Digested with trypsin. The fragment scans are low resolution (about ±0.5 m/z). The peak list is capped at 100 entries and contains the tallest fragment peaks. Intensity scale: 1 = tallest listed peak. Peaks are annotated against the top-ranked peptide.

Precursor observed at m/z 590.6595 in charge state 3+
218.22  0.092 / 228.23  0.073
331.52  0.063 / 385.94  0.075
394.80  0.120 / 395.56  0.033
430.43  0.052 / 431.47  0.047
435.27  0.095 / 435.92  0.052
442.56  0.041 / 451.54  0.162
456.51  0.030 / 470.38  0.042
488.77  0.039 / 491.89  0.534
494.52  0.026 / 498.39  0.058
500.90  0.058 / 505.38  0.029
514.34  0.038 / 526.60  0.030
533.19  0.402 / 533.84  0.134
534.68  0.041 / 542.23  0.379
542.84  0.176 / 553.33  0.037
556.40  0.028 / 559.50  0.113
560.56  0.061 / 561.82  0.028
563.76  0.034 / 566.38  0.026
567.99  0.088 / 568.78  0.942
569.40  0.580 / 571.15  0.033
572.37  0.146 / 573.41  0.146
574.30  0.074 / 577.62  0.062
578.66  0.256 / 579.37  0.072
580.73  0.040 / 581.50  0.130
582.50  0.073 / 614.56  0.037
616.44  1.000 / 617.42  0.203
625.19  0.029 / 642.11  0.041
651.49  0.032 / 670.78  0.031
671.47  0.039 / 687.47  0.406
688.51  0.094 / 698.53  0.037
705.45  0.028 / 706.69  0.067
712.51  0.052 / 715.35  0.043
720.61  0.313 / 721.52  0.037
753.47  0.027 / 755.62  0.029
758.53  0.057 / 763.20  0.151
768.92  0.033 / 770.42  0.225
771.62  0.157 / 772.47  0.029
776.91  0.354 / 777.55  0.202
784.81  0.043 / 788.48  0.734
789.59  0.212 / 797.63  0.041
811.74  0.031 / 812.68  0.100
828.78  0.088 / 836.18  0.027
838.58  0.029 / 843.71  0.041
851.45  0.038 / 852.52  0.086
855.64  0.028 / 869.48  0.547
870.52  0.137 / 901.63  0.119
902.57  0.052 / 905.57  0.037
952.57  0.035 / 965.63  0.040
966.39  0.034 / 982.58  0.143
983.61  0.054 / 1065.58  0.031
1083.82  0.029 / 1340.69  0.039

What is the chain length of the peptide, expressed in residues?
The peptide is 17 residues long.

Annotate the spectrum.
ion	m/z
y2	218.22
y4	430.43
y5	559.50
y6	616.44
y7	687.47
y8	788.48
y8^2	394.80
y9	901.63
y9^2	451.54
y10^2	500.90
y16^2	828.78
b2	228.23
b4	470.38
b7	770.42
b8	869.48
b8^2	435.27
b9	982.58
b9^2	491.89
b10^2	542.23
b13	1340.69
b14^2	720.61
b15^2	776.91
b16^2	812.68
y15-H2O^2	763.20
b8-H2O	851.45
b10-H2O	1065.58
b10-H2O^2	533.19
b11-H2O^2	568.78
y6 13C	617.42
y7 13C	688.51
y8 13C	789.59
b8 13C	870.52
y9 13C	902.57

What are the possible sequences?
INLEDGQVITAGEVLAK
Posterior probability: 99%

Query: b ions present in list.
b2, b4, b7, b8, b9, b10, b13, b14, b15 and b16.

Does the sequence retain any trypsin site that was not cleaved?
The peptide contains none.

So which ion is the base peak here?
At m/z 616.44: y6, corresponding to the last 6 residues (GEVLAK), charge 1+.